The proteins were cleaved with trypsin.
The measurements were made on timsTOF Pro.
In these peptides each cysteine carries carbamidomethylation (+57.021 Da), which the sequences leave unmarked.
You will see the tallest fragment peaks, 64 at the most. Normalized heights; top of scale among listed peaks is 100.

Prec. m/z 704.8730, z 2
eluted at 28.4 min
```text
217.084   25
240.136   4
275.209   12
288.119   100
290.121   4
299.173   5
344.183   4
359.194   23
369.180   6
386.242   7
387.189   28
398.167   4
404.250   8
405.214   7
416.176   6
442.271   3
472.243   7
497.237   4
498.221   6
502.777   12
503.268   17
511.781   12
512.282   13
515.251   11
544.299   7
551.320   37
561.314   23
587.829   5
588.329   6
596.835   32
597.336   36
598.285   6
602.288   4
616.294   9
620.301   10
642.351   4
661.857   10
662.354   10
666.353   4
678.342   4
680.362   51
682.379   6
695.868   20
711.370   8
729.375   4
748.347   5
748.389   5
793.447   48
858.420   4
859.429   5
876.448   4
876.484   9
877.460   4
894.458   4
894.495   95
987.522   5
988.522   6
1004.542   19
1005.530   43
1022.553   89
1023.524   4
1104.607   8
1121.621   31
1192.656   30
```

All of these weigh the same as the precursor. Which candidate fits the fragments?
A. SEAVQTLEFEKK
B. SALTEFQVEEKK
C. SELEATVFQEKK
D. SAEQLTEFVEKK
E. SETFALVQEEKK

Chosen: A (SEAVQTLEFEKK).

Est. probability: 0.99
Peak assignments: 217.084 = b2 | 275.209 = y2 | 288.119 = b3 | 299.173 = internal AVQ | 344.183 = internal TLE | 359.194 = a4 | 369.180 = b4-H2O | 386.242 = y3-H2O | 387.189 = b4 | 404.250 = y3 | 405.214 = internal FEK | 472.243 = internal QTLE | 497.237 = b5-H2O | 498.221 = b5-NH3 | 502.777 = y8-H2O 2+ | 503.268 = y8-NH3 2+ | 511.781 = y8 2+ | 512.282 = y8 2+ 13C | 515.251 = b5 | 551.320 = y4 | 561.314 = y9 2+ | 587.829 = y10-H2O 2+ | 588.329 = y10-H2O 2+ 13C | 596.835 = y10 2+ | 597.336 = y10 2+ 13C | 598.285 = b6-H2O | 616.294 = b6 | 662.354 = y5-H2O | 680.362 = y5 | 695.868 = precursor-H2O 2+ | 711.370 = b7-H2O | 729.375 = b7 | 793.447 = y6 | 858.420 = b8 | 876.484 = y7-H2O | 877.460 = y7-NH3 | 894.495 = y7 | 1004.542 = y8-H2O | 1005.530 = y8-NH3 | 1022.553 = y8 | 1104.607 = y9-NH3 | 1121.621 = y9 | 1192.656 = y10